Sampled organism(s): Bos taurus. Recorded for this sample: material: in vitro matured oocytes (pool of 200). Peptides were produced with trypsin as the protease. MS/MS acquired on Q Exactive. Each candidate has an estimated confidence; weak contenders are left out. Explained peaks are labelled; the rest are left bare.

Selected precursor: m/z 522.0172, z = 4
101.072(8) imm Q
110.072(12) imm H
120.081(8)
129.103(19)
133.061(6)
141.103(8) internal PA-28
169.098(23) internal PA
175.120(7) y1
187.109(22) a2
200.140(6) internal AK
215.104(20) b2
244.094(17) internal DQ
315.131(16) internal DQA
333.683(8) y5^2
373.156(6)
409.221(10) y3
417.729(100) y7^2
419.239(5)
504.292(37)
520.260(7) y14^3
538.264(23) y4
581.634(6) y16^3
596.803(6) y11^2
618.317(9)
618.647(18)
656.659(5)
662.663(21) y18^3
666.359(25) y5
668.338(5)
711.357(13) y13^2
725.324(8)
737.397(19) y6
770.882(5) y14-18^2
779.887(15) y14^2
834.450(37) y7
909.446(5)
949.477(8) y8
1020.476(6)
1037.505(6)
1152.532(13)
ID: VDQALHTQTAADPAKEYAR (0.99)
Modified residues: none | Calculated monoisotopic mass: 2084.0287 Da | Error: +5.3 ppm | Intensity explained: 74% | Bond coverage: 13 of 18 | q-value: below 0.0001 | From protein: Thimet oligopeptidase (THOP1, Q1JPJ8) | Organism: Bos taurus | Order taken from the database: A4-L5, T7-Q8, T9-A11, Y17-A18